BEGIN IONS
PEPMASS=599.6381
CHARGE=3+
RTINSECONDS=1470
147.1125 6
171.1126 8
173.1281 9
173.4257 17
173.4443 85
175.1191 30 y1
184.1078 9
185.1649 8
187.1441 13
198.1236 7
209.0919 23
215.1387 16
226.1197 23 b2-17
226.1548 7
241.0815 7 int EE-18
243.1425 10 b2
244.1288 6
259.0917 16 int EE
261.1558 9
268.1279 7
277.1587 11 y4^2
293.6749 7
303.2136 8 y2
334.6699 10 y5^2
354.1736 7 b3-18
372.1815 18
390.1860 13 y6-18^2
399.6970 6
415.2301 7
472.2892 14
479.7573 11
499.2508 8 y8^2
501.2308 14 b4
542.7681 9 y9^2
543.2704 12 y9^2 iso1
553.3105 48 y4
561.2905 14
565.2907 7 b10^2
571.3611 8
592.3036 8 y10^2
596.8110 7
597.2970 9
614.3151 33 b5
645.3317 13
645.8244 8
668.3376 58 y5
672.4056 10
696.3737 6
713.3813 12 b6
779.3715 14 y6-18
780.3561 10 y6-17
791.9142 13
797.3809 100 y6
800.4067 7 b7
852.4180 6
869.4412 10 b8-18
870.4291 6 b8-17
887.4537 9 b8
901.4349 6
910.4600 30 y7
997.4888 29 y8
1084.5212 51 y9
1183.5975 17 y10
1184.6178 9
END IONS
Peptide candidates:
#1 NKEEIVSSIEDSYKR | 99%
Chemical formula: C76H125N21O29 | Calculated mass: 1795.8952 Da | Precursor mass error: -1.5 ppm | Bond coverage: 11 of 14 | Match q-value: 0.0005 | From protein: S1 RNA-binding domain-containing protein (CD630_01450, Q18CN4) | Position in protein: 256-270 | Species: Clostridioides difficile | Observed mass: 1795.892 Da

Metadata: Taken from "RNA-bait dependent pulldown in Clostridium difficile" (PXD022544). Origin (species): Clostridioides difficile 630. Conditions of this sample: strain: 630; material: cell lysate; extract: RNA-bait pull-down eluate (streptavidin beads). Digestion: trypsin. Fragmentation: HCD; instrument: Orbitrap Fusion.